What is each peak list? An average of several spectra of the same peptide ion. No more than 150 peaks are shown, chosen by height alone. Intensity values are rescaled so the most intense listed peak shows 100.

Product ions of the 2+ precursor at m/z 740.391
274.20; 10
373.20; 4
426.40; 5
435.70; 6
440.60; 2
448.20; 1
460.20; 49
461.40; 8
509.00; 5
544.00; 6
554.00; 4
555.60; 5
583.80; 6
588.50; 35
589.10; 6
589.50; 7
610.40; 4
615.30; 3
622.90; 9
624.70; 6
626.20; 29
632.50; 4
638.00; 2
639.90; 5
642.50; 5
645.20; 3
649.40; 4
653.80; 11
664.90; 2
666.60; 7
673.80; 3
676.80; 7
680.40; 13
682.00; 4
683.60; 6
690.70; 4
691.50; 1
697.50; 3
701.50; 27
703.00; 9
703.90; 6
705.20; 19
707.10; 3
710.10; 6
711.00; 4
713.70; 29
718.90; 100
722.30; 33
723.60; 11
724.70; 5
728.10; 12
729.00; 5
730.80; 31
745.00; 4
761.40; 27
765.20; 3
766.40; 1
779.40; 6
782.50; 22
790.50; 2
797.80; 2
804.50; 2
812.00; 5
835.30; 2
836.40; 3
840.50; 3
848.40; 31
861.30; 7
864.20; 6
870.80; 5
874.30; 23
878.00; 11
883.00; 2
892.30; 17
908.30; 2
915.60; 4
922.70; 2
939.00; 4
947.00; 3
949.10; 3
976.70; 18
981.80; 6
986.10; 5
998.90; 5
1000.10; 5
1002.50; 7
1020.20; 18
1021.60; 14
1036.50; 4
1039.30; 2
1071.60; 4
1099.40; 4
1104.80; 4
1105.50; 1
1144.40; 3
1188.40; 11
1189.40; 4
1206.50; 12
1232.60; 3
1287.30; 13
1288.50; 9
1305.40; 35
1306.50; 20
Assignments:
| m/z | ion |
|---|---|
| 274.20 | y2 |
| 460.20 | y3 |
| 461.40 | y3+i |
| 588.50 | y4 |
| 615.30 | b5-NH3 |
| 626.20 | y9(2+) |
| 701.50 | y5 |
| 761.40 | b6-H2O |
| 779.40 | b6 |
| 848.40 | y6 |
| 874.30 | b7-H2O |
| 892.30 | b7 |
| 976.70 | y7 |
| 1002.50 | b8-H2O |
| 1020.20 | b8 |
| 1188.40 | b9-H2O |
| 1206.50 | b9 |
| 1305.40 | b10 |
| 1306.50 | b10+i |
Matches:
1. EVFQQFLQWVR | 99%
Elemental formula: C71H102N18O17
Bonds covered: 8 of 10
Protein: Zinc-regulated GTPase metalloprotein activator 1 (zng1, O74310)
Organism: Schizosaccharomyces pombe
Stretches of unproven order: E1-V2, F3-Q4

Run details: Taxonomy: Schizosaccharomyces pombe. Precursors were fragmented using CID. Expect fragment mass errors of up to 0.5 m/z.